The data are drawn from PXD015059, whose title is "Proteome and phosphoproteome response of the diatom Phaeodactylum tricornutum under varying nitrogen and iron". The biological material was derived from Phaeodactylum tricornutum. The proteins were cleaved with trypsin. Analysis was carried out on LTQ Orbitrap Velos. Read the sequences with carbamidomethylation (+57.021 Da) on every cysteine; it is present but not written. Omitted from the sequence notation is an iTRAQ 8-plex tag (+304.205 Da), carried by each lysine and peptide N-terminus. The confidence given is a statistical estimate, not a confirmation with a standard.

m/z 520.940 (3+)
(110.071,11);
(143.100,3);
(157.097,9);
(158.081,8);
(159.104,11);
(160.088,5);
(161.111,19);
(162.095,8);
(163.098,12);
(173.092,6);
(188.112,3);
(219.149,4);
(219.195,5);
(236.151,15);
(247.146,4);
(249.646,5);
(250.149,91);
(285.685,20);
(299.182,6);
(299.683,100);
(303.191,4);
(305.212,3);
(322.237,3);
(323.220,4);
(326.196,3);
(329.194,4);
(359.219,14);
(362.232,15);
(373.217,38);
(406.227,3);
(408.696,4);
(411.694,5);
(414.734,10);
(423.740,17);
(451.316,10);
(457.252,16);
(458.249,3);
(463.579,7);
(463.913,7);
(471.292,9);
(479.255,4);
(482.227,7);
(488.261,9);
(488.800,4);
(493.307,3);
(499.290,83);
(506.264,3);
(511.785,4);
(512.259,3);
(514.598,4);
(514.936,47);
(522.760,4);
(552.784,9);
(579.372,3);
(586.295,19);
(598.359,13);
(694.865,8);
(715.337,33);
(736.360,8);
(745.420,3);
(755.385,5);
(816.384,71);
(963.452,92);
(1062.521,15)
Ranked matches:
#1 GHVFTEEQRPG [0.99]
Modifications: only the fixed ones
Calculated mass: 1559.7999 Da
Protein: Tr-type G domain-containing protein (PTTT1_LOCUS10886, A0A8J9X1A3)
Position in protein: 659-669
Protein's organism: Phaeodactylum tricornutum
Measured neutral mass: 1559.798 Da
Peptide ends: one end was not made by the enzyme
Fragment ions: y2 = 173.092, y3 = 329.194, y4 = 457.252, y5 = 586.295, y6 = 715.337, y7 = 816.384, y7 2+ = 408.696, y8 = 963.452, y8 2+ = 482.227, y9 = 1062.521, b1 = 362.232, b2 = 499.290, b2 2+ = 250.149, b3 = 598.359, b3 2+ = 299.683, b4 = 745.420, b4 2+ = 373.217, b5 2+ = 423.740, b6 2+ = 488.261, b7 2+ = 552.784, b9 2+ = 694.865, y9-H2O 2+ = 522.760, b5-H2O 2+ = 414.734, b6-H2O 2+ = 479.255, a2 = 471.292, parent-H2O 3+ = 514.936, VF-CO internal = 219.149, VF internal = 247.146, Imm-H = 110.071, whole tag = 305.212